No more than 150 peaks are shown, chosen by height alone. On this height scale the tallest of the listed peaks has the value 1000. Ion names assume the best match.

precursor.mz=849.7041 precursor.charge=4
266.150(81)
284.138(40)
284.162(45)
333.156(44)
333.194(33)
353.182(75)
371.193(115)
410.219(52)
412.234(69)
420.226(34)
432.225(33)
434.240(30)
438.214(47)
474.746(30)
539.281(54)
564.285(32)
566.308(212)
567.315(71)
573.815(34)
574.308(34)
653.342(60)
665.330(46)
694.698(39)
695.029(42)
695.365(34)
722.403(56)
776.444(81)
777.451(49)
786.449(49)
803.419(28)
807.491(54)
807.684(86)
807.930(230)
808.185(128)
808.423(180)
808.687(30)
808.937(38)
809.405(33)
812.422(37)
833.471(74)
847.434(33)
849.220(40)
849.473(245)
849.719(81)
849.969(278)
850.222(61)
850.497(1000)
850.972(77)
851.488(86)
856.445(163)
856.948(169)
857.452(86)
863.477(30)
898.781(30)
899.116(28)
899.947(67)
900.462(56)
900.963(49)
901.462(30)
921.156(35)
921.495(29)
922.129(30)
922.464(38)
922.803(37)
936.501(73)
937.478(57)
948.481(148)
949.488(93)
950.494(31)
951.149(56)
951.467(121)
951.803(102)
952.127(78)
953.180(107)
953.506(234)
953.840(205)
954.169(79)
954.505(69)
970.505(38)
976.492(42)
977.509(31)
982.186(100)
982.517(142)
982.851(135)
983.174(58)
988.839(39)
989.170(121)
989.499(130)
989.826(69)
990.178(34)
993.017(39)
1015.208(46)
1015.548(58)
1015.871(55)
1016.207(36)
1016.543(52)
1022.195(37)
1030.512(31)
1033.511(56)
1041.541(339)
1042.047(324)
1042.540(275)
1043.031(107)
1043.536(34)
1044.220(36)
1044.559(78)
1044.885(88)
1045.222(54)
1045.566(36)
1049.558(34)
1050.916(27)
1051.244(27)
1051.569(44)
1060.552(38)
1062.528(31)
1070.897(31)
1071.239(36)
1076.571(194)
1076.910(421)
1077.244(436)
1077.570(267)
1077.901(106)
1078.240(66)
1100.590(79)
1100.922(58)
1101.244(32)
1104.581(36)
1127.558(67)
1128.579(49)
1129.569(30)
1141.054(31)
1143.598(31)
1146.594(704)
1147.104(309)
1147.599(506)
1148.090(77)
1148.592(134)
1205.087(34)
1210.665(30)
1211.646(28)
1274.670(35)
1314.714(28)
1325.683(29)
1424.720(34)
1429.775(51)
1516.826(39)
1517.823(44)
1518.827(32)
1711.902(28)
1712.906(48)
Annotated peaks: 333.194 [y2 +WK], 420.226 [y3 +S], 665.330 [y6 +SSA], 948.481 [y9 +PSV], 474.746 [y9++], 1146.594 [y11 +PT], 1274.670 [y12 +K], 807.930 [y15++ +GPW], 1711.902 [y16 +P], 856.445 [y16++], 899.947 [y17++ +S], 993.017 [y19++ +SV], 1041.541 [y20++ +P], 694.698 [y20+++], 1210.665 [y23++ +KPI], 953.180 [y27+++], 982.186 [y28+++ +S], 1015.208 [y29+++ +V], 1044.220 [y30+++ +S], 1076.571 [y31+++ +P], 807.684 [y31++++], 266.150 [b3 +PAP], 353.182 [b4 +S], 539.281 [b6 +VS], 976.492 [b10], 1104.581 [b11 +K], 1314.714 [b13 +PI], 1128.579 [y11-H2O], 847.434 [y16-H2O++], 434.240 [b5-H2O], 284.138 [int. PW], 284.162 [int. PSV], 371.193 [int. PSVS], 412.234 [int. PWK], 438.214 [int. PGPW], 566.308 [int. PGPWK], 567.315 [int. PGPWK 13C], 695.029 [y20+++ 13C], 695.365 [y20+++ 13C2], 856.948 [y16++ 13C], 857.452 [y16++ 13C2], 949.488 [y9 13C], 950.494 [y9 13C2], 953.506 [y27+++ 13C], 953.840 [y27+++ 13C2], 954.169 [y27+++ 13C3], 982.517 [y28+++ 13C], 982.851 [y28+++ 13C2], 1015.548 [y29+++ 13C], 1042.047 [y20++ 13C], 1042.540 [y20++ 13C2], 1044.559 [y30+++ 13C], 1044.885 [y30+++ 13C2], 1045.222 [y30+++ 13C3], 1076.910 [y31+++ 13C], 1077.244 [y31+++ 13C2], 1077.570 [y31+++ 13C3], 1147.599 [y11 13C], 1712.906 [y16 13C]
Proposed peptide: PAPSVSPGPWKPIPSVSPGPWKPTPSVSSASWK
Reliability: 0.99
Elemental formula: C160H239N39O43
Intensity explained: 53%
Backbone bonds with an ion: 18 of 32
From protein: Chromosome alignment-maintaining phosphoprotein 1 (CHAMP1, Q96JM3)
Residues: 339-371
Protein's organism: Homo sapiens
Measured neutral mass: 3394.787 Da
Stretches of unproven order: P1-A2, P7-W10, P12-I13, S15-V16, G19-W21, P23-T24, P25-V27, S28-A30, W32-K33

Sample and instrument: Source species: Homo sapiens. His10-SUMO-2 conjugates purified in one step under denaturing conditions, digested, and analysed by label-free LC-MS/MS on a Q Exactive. The sample: strain: U2OS; treatment: hydroxyurea; time: 24 h; extract: His10-SUMO-2 conjugate purification (denaturing). Peptides were produced with trypsin as the protease. Which fragmentation method? HCD.